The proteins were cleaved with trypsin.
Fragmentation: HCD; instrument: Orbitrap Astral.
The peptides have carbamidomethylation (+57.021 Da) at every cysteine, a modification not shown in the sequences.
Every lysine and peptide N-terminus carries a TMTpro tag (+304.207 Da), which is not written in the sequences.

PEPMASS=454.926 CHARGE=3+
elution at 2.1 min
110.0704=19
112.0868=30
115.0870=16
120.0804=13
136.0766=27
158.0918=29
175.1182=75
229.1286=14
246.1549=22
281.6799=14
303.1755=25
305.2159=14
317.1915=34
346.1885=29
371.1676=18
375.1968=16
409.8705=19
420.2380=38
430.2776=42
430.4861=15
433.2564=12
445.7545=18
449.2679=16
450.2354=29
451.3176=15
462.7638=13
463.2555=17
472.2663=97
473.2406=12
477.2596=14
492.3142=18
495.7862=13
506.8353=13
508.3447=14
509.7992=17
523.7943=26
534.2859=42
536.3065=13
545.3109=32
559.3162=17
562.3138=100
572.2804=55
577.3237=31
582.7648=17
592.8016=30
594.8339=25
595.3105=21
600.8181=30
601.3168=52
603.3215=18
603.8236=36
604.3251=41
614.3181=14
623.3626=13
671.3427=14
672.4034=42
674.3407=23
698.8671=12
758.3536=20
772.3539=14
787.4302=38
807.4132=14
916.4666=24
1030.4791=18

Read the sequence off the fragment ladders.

For precursor m/z 454.926 and charge 3+: neutral mass 1361.756 Da.

Here is the y series, read from the C-terminus and starting from water plus a proton (19.018):
y1 175.1182: +156.1004 = R
y2 246.1549: +71.0367 = A
y3 317.1915: +71.0366 = A
y4 430.2776: +113.0861 = L/I
y5 559.3162: +129.0386 = E
y6 672.4034: +113.0872 = L/I
y7 787.4302: +115.0268 = D
Gap between the last y ion and the whole peptide (MH+): 575.33 = a gap that fits D + R, after taking off the terminal +304.21 (order open)

What the steps support is [575.33 Da]DLELAAR; they leave the rest open. Any L could be I.

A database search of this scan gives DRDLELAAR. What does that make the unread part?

575.33: [TMTpro]-DR, 575.335 by calculation
Calculated mass 1361.759 Da; observed 1361.756 Da.

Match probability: 99%
Explained peaks: 175.12 y1 | 246.15 y2 | 317.19 y3 | 430.28 y4 | 559.32 y5 | 672.40 y6 | 787.43 y7 | 472.27 y8^2 | 420.24 b1 | 346.19 b3^2 | 523.79 b6^2 | 594.83 b8^2 | 158.09 y1-NH3 | 229.13 y2-NH3 | 463.26 y8-H2O^2 | 674.34 b3-NH3 | 916.47 b5-NH3 | 112.09 immonium R-NH3 | 305.22 tag ion